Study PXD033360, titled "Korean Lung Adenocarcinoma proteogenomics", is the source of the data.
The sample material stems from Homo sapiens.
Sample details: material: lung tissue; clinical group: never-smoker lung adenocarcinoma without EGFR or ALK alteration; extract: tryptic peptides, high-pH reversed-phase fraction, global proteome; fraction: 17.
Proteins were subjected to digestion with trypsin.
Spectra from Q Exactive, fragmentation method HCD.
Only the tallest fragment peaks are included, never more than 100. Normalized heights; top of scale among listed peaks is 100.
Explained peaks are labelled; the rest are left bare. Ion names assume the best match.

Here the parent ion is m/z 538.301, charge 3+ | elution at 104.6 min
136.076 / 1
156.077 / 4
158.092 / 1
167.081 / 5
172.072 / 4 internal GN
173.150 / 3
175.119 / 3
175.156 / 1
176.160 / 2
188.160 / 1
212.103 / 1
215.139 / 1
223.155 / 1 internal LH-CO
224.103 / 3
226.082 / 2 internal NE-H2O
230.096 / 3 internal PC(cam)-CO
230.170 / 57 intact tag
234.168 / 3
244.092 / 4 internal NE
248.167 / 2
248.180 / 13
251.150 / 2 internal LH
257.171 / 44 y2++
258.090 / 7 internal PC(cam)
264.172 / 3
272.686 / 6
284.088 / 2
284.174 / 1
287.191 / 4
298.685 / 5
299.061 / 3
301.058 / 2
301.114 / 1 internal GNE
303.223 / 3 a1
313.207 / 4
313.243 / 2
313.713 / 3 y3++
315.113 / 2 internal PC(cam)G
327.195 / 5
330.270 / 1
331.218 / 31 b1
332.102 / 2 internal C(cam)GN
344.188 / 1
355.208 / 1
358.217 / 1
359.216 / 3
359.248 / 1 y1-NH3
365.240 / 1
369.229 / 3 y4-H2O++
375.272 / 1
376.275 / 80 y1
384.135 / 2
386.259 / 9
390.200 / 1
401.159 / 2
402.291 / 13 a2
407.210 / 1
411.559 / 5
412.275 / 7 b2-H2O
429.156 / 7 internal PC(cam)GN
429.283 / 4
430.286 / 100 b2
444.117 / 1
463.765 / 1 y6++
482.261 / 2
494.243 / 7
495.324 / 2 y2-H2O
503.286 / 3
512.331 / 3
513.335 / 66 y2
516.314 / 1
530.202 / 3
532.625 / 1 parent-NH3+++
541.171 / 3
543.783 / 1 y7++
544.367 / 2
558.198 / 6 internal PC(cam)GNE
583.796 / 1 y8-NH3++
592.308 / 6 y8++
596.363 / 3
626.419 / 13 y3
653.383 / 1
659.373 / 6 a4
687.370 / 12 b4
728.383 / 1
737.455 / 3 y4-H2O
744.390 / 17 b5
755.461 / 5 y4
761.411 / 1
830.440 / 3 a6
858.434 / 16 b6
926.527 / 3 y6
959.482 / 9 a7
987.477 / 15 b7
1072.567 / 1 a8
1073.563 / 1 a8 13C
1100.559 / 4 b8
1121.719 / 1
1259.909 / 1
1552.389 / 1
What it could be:
#1 (tmt)-TVPC(cam)GNELHK(tmt): high, 99%
Formula: C64[13C]8H119N17[15N]2O20S
Calculated mass: 1611.8809 Da
Bond coverage: 9 of 9
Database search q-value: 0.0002
Source protein: Ras-related protein Rab-31 (RAB31, Q13636)
Taxon: Homo sapiens
Stretches of unproven order: none